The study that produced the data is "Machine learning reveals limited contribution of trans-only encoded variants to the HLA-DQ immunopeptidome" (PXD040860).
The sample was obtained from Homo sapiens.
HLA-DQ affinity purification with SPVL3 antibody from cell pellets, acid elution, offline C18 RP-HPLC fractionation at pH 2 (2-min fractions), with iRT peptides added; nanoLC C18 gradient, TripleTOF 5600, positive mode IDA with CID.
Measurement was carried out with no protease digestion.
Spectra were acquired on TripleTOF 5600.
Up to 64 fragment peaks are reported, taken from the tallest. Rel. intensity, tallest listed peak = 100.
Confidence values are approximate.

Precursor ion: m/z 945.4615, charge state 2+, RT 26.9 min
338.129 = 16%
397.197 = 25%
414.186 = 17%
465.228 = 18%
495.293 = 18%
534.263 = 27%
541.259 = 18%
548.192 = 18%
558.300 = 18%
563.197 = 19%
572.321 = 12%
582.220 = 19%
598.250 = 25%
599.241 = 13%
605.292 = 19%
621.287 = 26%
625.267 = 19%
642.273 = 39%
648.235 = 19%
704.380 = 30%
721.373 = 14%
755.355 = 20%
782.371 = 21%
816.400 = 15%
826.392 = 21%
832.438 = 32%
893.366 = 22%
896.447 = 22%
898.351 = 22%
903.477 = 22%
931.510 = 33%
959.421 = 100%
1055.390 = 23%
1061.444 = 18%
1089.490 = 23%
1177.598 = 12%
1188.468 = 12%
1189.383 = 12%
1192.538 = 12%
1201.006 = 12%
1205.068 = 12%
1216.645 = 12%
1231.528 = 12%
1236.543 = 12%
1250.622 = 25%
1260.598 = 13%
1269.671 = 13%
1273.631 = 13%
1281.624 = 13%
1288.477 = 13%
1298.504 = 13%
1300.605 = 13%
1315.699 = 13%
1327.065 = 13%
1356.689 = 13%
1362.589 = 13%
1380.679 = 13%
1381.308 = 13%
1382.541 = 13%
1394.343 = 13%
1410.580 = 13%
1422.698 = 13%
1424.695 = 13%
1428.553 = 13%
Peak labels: 414.19 is y(4)-H2O | 495.29 is internal PVAVQ | 534.26 is b(5) | 605.29 is b(6) | 642.27 is internal PGMQNN | 704.38 is b(7) | 721.37 is b(14)-NH3^2+ | 832.44 is b(8) | 931.51 is b(9) | 959.42 is y(9) | 1216.65 is b(12) | 1356.69 is y(13)
Call: [+42.0106]-AHSPVAVQVPGMQNNIAD - 0.90
Molecular formula: C80H128N24O27S
Calculated mass: 1888.9101 Da
Bond coverage: 6 of 17
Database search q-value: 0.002
From protein: Serine/threonine-protein kinase 26 (STK26, Q9P289)
Residues: 2-19
Residues the ladder does not order: A1-V5, P10-M12, Q13-D18